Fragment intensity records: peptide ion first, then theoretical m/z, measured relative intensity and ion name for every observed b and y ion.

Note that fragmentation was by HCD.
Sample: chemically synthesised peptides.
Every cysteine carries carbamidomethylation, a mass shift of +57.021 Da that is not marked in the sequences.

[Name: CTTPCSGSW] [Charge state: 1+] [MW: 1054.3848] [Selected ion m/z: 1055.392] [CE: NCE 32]
#MZ,rel. int.,assignment
205.097,4,y(1)
262.086,9,b(2)
292.129,3,y(2)
363.133,11,b(3)
436.183,2,y(4)
596.213,8,y(5)
693.266,100,y(6)
794.314,8,y(7)

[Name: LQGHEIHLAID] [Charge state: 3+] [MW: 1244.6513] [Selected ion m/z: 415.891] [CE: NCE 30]
#MZ,rel. int.,assignment
134.045,39,y(1)
242.150,7,b(2)
247.129,8,y(2)
408.212,100,b(7)++
436.230,2,b(4)
464.754,41,b(8)++
500.272,26,b(9)++
565.273,4,b(5)
678.357,7,b(6)
815.416,16,b(7)
999.537,2,b(9)

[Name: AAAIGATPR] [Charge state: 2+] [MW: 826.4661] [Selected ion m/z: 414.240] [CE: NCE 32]
#MZ,rel. int.,assignment
143.081,35,b(2)
175.119,5,y(1)
214.119,28,b(3)
272.172,6,y(2)
307.685,2,y(6)++
373.219,3,y(3)
444.257,7,y(4)
501.278,100,y(5)
614.362,24,y(6)
685.399,19,y(7)
756.436,2,y(8)

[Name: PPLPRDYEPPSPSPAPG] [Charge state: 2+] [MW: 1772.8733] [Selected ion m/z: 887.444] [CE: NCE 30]
#MZ,rel. int.,assignment
173.092,100,y(2)
244.129,2,y(3)
341.182,21,y(4)
428.214,2,y(5)
484.745,1,b(8)++
525.267,14,y(6)
533.272,3,b(9)++
581.798,1,b(10)++
625.314,2,b(11)++
676.378,9,b(6)
709.352,3,y(8)
717.357,2,b(13)++
765.883,4,b(14)++
801.402,5,b(15)++
806.404,16,y(9)
839.441,4,b(7)
968.484,36,b(8)
1065.536,3,b(9)
1249.621,25,b(11)
1433.706,17,b(13)
1601.796,10,b(15)